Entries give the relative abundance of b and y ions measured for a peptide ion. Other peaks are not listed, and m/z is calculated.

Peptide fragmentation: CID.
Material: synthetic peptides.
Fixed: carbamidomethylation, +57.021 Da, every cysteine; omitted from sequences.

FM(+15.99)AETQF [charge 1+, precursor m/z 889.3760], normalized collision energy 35
294.1448	2 y2
295.1111	8 b2
366.1482	8 b3
395.1925	5 y3
495.1908	33 b4
524.2351	5 y4
595.2722	14 y5
596.2385	19 b5
724.2971	100 b6
742.3076	10 y6

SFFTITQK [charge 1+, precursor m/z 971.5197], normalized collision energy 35
275.1714	4 y2
376.2191	100 y3
382.1761	17 b3
483.2238	33 b4
489.3031	30 y4
590.3508	50 y5
596.3079	20 b5
697.3555	33 b6
737.4192	51 y6
825.4141	24 b7
884.4876	4 y7

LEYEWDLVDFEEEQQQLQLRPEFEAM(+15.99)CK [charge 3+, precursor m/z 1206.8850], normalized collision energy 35
406.1973	1 b3
525.2159	2 y4
535.2399	3 b4
592.2654	12 y9^2
648.8074	4 y10^2
712.8367	13 y11^2
721.3192	3 b5
769.3787	8 y12^2
801.3270	2 y6
833.4080	8 y13^2
836.3461	6 b6
897.4373	7 y14^2
949.4302	7 b7
961.4666	9 y15^2
1025.9879	12 y16^2
1027.4224	22 y8
1048.4985	12 b8
1090.5092	18 y17^2
1155.0305	24 y18^2
1163.5255	7 b9
1183.5234	2 y9
1228.5647	20 y19^2
1286.0781	100 y20^2
1296.6075	6 y10
1310.5940	3 b10
1335.6123	47 y21^2
1392.1544	24 y22^2
1409.6639	1 b22^2
1424.6661	1 y11
1439.6366	3 b11
1449.6678	38 y23^2
1542.7075	31 y24^2
1547.7195	2 b24^2
1607.2288	11 y25^2
1656.7557	2 b26^2
1825.7803	1 b14
1953.8389	1 b15